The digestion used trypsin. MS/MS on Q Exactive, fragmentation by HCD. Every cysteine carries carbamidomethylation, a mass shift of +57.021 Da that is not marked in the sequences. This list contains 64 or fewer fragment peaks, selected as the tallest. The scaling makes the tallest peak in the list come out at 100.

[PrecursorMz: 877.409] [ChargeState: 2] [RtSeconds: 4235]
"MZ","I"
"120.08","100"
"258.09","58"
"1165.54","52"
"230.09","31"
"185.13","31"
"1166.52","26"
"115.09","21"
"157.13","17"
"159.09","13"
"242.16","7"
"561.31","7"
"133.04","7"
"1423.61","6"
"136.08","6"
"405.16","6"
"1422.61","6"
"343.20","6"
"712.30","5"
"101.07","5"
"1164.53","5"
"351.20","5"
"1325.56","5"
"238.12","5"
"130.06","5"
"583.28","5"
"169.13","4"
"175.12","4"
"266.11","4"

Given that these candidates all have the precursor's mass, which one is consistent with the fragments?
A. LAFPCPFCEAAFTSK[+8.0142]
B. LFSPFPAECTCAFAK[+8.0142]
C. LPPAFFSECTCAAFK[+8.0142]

A, sequence LAFPCPFCEAAFTSK[+8.0142]. For the b and y ions, the match counts are 8 for A, 0 for B and 0 for C.

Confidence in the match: 0.99
Peak annotations: 242.16 (y2) | 343.20 (y3) | 561.31 (y5) | 1165.54 (y10) | 583.28 (y10++) | 1325.56 (y11) | 1422.61 (y12) | 185.13 (b2) | 157.13 (a2) | 230.09 (int. PC-CO) | 258.09 (int. PC) | 405.16 (int. FPC) | 120.08 (imm(F)) | 133.04 (imm(C(cam))) | 1423.61 (y12 isotope)